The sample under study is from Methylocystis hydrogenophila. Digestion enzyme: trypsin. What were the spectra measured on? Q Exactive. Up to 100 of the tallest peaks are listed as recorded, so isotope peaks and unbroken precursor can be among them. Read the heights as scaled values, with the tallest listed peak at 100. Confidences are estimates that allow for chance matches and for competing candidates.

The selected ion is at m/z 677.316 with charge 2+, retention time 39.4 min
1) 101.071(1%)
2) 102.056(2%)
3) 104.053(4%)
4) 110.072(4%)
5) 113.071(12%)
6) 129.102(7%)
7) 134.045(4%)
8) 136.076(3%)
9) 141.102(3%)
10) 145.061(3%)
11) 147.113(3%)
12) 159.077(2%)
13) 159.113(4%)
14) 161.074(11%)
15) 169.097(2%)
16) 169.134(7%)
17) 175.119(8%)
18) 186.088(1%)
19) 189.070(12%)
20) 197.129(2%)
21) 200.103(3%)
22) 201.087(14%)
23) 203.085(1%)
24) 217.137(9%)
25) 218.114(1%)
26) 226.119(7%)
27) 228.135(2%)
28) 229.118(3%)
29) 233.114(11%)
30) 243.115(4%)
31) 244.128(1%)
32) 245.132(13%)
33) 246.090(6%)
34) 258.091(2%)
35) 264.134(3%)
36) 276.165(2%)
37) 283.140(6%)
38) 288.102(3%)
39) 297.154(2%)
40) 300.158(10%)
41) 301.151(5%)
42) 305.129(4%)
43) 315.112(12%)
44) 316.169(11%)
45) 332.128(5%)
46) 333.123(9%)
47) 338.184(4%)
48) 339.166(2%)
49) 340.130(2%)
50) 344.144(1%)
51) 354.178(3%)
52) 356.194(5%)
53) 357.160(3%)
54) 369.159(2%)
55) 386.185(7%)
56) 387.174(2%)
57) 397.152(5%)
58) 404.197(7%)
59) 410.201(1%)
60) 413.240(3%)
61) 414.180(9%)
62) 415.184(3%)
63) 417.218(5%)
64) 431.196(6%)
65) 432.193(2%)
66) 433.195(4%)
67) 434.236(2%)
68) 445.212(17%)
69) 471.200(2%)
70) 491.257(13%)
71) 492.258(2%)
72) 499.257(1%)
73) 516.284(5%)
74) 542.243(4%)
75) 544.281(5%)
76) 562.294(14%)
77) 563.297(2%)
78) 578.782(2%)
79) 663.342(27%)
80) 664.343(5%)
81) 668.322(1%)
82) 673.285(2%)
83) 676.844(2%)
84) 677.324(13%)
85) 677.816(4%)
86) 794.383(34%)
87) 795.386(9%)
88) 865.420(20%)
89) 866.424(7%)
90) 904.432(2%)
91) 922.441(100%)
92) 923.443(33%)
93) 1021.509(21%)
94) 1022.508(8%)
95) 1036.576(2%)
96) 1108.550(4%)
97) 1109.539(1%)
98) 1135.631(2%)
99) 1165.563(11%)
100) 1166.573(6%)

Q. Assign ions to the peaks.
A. 104.053 (imm(M)), 145.061 (internal-GS), 159.077 (internal-SA), 161.074 (a2), 175.119 (y1), 189.070 (b2), 203.085 (internal-AM), 226.119 (internal-GSV-H2O), 228.135 (internal-VGA), 244.128 (internal-GSV), 246.090 (b3), 276.165 (y2), 301.151 (internal-GSVG), 305.129 (a4), 315.112 (b4-H2O), 333.123 (b4), 404.197 (a5), 414.180 (b5-H2O), 415.184 (b5-H2O iso1), 432.193 (b5), 434.236 (y4), 471.200 (b6-H2O), 491.257 (y5), 492.258 (y5 iso1), 542.243 (b7-H2O), 544.281 (y6-H2O), 562.294 (y6), 563.297 (y6 iso1), 663.342 (y7), 664.343 (y7 iso1), 673.285 (b8-H2O), 794.383 (y8), 795.386 (y8 iso1), 865.420 (y9), 866.424 (y9 iso1), 904.432 (y10-H2O), 922.441 (y10), 923.443 (y10 iso1), 1021.509 (y11), 1022.508 (y11 iso1), 1108.550 (y12), 1165.563 (y13), 1166.573 (y13 iso1)

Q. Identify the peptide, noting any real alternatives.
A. GMGSVGAMTAGSATR (99%)

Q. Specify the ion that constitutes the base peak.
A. m/z 922.441 corresponds to y10, i.e. the last 10 residues (GAMTAGSATR), charge 1+.

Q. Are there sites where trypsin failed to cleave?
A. Missed sites: 0.

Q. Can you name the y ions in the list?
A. y1, y2, y4, y5, y6, y7, y8, y9, y10, y11, y12 and y13.

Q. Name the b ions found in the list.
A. b2, b3, b4 and b5.